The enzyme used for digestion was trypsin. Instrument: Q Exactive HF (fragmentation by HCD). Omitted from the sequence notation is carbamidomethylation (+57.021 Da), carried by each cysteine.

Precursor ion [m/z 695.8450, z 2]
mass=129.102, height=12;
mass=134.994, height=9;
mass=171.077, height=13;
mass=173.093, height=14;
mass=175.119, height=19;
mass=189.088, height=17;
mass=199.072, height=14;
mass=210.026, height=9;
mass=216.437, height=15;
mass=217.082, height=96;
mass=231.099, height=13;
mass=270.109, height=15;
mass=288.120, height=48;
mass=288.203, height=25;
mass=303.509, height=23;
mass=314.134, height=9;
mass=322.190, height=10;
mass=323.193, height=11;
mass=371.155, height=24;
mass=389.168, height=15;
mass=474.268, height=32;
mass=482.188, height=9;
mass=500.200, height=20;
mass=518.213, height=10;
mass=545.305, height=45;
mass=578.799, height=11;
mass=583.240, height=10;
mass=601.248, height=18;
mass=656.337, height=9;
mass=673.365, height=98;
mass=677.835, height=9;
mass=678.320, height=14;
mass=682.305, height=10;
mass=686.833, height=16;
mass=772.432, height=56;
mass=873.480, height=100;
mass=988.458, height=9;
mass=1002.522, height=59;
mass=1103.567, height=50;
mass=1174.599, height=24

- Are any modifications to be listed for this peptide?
  No, there is none to report.

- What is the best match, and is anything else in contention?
  TDATETVQAGELR 99%

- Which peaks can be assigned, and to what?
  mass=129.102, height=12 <?>;
mass=134.994, height=9 <?>;
mass=171.077, height=13 <?>;
mass=173.093, height=14 <int(AT)>;
mass=175.119, height=19 <y1>;
mass=189.088, height=17 <a2>;
mass=199.072, height=14 <b2-H2O>;
mass=210.026, height=9 <?>;
mass=216.437, height=15 <?>;
mass=217.082, height=96 <b2>;
mass=231.099, height=13 <int(TE)>;
mass=270.109, height=15 <b3-H2O>;
mass=288.120, height=48 <b3>;
mass=288.203, height=25 <y2>;
mass=303.509, height=23 <?>;
mass=314.134, height=9 <?>;
mass=322.190, height=10 <?>;
mass=323.193, height=11 <?>;
mass=371.155, height=24 <b4-H2O>;
mass=389.168, height=15 <b4>;
mass=474.268, height=32 <y4>;
mass=482.188, height=9 <?>;
mass=500.200, height=20 <b5-H2O>;
mass=518.213, height=10 <b5>;
mass=545.305, height=45 <y5>;
mass=578.799, height=11 <y11-H2O++>;
mass=583.240, height=10 <?>;
mass=601.248, height=18 <b6-H2O>;
mass=656.337, height=9 <y6-NH3>;
mass=673.365, height=98 <y6>;
mass=677.835, height=9 <?>;
mass=678.320, height=14 <?>;
mass=682.305, height=10 <?>;
mass=686.833, height=16 <prec-H2O++>;
mass=772.432, height=56 <y7>;
mass=873.480, height=100 <y8>;
mass=988.458, height=9 <?>;
mass=1002.522, height=59 <y9>;
mass=1103.567, height=50 <y10>;
mass=1174.599, height=24 <y11>

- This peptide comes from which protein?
  Isoleucine--tRNA ligase (ileS, A0ABT6TJS1, Cohnella hashimotonis), residues 1013 to 1025.

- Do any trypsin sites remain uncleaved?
  Count: 0.

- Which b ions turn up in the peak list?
  b2, b3, b4 and b5.

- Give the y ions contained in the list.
  y1, y2, y4, y5, y6, y7, y8, y9, y10 and y11.